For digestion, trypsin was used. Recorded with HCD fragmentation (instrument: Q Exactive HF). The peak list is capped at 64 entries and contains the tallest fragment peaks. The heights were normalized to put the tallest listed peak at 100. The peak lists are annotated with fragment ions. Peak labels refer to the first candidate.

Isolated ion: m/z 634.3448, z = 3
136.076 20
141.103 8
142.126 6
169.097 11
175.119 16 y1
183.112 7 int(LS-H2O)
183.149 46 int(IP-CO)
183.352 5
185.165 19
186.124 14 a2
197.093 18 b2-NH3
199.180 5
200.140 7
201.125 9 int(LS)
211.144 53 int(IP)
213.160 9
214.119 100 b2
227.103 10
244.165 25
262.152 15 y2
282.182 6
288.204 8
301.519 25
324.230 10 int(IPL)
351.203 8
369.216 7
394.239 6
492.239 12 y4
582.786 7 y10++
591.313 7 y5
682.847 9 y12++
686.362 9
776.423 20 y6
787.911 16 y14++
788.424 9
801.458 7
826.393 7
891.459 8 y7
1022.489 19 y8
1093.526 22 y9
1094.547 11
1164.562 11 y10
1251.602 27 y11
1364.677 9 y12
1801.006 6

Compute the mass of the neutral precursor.
Take the m/z, subtract 1.00728, multiply what remains by 3, and you get 1900.013 Da.

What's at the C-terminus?
The residue is arginine (R).

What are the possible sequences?
VNIPLLSAAMDK(cam)VTESR
Reliability: 0.90

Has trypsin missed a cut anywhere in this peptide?
There are none.

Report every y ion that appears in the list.
y1, y2, y4, y5, y6, y7, y8, y9, y10, y11, y12 and y14.

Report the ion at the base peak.
The peak at m/z 214.119 is assigned to b2, which represents the first 2 residues (VN), charge 1+.